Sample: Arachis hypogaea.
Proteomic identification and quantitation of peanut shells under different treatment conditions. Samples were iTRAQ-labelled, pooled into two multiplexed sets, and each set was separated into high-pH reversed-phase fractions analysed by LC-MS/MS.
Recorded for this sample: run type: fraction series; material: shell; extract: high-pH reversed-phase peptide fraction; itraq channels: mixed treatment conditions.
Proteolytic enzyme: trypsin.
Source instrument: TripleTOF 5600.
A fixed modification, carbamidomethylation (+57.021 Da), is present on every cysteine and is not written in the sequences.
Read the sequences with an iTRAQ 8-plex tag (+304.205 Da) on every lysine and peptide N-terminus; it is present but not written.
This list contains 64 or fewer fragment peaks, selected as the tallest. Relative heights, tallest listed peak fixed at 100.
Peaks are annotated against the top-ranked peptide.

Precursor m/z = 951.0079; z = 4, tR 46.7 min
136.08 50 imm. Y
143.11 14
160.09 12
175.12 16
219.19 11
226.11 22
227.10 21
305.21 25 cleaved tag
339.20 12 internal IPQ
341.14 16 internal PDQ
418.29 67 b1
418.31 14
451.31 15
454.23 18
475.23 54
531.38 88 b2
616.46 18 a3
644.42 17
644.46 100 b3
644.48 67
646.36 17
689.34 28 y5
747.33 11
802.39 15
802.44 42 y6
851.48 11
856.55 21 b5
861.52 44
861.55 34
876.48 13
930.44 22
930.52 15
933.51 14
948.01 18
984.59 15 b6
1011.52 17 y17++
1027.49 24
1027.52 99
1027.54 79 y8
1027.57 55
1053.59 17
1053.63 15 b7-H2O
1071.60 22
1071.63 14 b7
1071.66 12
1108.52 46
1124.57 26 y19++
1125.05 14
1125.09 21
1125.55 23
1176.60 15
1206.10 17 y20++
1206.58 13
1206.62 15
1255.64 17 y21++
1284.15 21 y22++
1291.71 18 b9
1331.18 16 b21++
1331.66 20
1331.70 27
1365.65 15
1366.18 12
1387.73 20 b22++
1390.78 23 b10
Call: ILLPDQSYGVYPEPRPLDSSEIPQIVDHYR [0.99]
Modifications: only the fixed ones; Calculated monoisotopic mass: 3799.9728 Da; Matched intensity: 45%; Bonds covered: 15 of 29; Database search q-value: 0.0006; Organism: Arachis hypogaea; Measured neutral mass: 3800.002 Da; Order not fixed by the main ion series: P4-D5, P12-E13, P14-E21, P23-Q24, V26-R30